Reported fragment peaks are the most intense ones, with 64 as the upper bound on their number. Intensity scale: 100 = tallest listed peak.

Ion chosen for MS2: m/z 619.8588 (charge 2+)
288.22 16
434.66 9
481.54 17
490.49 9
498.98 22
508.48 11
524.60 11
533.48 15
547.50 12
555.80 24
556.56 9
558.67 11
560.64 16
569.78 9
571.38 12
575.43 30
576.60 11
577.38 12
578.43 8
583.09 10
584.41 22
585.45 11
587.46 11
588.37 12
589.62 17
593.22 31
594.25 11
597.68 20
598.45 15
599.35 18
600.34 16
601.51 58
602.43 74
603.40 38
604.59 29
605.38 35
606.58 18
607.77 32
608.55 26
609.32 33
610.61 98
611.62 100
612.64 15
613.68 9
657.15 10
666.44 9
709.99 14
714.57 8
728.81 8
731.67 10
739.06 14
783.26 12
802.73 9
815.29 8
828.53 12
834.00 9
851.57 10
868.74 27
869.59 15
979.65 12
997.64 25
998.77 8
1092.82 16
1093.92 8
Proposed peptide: KLEHELTQIK (confidence 0.99)
Precursor mass error: +0.0 ppm | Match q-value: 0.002 | Precursor neutral mass: 1237.703 Da
Peak annotations: 508.48 -> b4+, 602.43 -> y5+, 603.40 -> y5+ M+1, 610.61 -> p-H2O++, 731.67 -> y6+, 851.57 -> b7+, 868.74 -> y7+, 869.59 -> y7+ M+1, 979.65 -> b8+, 997.64 -> y8+, 998.77 -> y8+ M+1, 1092.82 -> b9+, 1093.92 -> b9+ M+1

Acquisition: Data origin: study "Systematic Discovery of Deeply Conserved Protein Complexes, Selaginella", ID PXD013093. This sample is of Selaginella moellendorffii origin. Proteins were digested with trypsin. Measurements were performed with Orbitrap Fusion Lumos as the instrument. Fragment m/z values are accurate only to about 0.5.